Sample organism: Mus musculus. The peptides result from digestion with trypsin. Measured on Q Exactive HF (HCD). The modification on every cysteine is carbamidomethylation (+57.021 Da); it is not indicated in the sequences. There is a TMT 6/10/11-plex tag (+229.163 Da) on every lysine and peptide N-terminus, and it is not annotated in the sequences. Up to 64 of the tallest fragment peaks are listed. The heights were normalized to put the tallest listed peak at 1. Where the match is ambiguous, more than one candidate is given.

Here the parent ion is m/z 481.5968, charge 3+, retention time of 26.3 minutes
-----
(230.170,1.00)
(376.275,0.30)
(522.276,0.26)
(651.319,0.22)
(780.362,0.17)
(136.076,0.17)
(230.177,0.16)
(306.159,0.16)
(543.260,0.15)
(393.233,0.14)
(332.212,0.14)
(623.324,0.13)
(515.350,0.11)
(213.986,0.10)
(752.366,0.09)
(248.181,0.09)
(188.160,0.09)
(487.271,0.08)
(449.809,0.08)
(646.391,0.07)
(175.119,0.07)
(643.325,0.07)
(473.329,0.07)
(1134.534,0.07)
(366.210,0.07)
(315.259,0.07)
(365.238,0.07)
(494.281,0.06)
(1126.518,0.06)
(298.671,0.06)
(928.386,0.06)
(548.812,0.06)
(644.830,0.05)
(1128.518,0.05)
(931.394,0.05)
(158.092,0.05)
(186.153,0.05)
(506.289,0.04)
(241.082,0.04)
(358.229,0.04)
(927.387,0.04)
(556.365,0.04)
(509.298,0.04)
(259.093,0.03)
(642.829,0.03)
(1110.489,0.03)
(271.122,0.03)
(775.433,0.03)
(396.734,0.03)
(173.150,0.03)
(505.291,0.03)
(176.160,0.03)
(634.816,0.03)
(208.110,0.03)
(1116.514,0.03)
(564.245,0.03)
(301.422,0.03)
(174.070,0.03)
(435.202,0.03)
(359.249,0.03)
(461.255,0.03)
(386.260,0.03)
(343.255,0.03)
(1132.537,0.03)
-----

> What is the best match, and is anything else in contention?
YEEEMRK (confidence 99%)

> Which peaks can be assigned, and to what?
230.17 is intact tag | 376.28 is y1+ | 522.28 is b2+ | 651.32 is b3+ | 780.36 is b4+ | 136.08 is imm(Y) | 393.23 is b1+ | 332.21 is y3++ | 623.32 is a3+ | 515.35 is y2-NH3+ | 752.37 is a4+ | 646.39 is y3-NH3+ | 365.24 is a1+ | 494.28 is a2+ | 775.43 is y4-NH3+ | 396.73 is y4++ | 359.25 is y1-NH3+ | 461.26 is y5++

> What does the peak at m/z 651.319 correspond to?
That peak, m/z 651.319, is b3+: the first 3 residues (YEE), charge 1+.

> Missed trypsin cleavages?
1 missed, following R6.

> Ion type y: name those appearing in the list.
y1, y3, y4 and y5.

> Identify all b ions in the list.
b1, b2, b3 and b4.